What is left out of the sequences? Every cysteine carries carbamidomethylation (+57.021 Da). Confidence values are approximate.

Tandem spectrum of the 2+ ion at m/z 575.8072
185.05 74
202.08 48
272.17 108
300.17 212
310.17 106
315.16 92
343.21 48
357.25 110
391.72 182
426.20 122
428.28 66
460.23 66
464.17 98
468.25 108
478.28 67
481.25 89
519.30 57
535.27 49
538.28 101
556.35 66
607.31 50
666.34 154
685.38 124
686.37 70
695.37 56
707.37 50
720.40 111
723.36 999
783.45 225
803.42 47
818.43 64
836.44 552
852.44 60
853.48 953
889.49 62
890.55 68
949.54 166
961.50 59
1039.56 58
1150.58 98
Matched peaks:
y2 +YK 310.17
y4 +LD 538.28
y5 +Q 666.34
y6 +G 723.36
y7 +I 836.44
y8 +L 949.54
b2 +SN 202.08
b3 +L 315.16
y7-H2O 818.43
b2-NH3 185.05
b5-NH3 468.25
Interpretation: SNLIGQLDYK (confidence 99%)
Molecular formula: C51H83N13O17 | Calculated monoisotopic mass: 1149.6030 Da | Matched intensity: 42% | Protein: Trifunctional enzyme subunit alpha, mitochondrial (Hadha, Q8BMS1)

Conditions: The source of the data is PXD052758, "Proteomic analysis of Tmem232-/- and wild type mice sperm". Derived from Mus musculus. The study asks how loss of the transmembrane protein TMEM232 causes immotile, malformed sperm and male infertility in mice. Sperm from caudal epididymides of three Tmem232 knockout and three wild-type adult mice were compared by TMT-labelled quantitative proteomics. Sample conditions: material: sperm from caudal epididymis; time: 8 weeks old; multiplexed genotypes: Tmem232 knockout and wild type. Digestion enzyme: trypsin. Instrument: timsTOF Pro. Fragment peaks have been charge-reduced to 1+ wherever their charge could be determined.